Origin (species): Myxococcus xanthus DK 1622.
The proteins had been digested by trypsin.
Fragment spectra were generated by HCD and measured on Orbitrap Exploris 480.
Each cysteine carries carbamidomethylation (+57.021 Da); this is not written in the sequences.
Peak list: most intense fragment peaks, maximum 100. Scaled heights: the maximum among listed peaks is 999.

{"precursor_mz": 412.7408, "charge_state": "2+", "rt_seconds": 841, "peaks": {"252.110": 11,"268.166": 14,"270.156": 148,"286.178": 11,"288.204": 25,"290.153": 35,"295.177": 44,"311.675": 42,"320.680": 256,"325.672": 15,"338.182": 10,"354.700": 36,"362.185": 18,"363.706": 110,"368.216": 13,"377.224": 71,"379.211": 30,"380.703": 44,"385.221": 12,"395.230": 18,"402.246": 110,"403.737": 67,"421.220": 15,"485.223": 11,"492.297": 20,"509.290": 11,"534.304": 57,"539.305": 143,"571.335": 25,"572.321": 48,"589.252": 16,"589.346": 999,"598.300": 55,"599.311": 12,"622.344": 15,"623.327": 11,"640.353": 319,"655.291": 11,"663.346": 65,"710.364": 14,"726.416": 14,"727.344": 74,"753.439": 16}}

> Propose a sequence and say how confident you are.
ALTHNLR (0.99)

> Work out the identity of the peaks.
252.110 = internal HN, 268.166 = b3-H2O, 270.156 = y4^2, 286.178 = b3, 288.204 = y2, 311.675 = y5-H2O^2, 320.680 = y5^2, 368.216 = y6-H2O^2, 377.224 = y6^2, 385.221 = y3-NH3, 402.246 = y3, 403.737 = p-H2O^2, 539.305 = y4, 622.344 = y5-H2O, 623.327 = y5-NH3, 640.353 = y5, 753.439 = y6

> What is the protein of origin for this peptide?
D-alanine-D-alanine ligase family protein (MXAN_4097, Q1D4Z8), residues 4 to 10.

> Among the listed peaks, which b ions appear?
b3.

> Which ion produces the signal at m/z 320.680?
It is y5^2 at m/z 320.680: the last 5 residues (THNLR), charge 2+.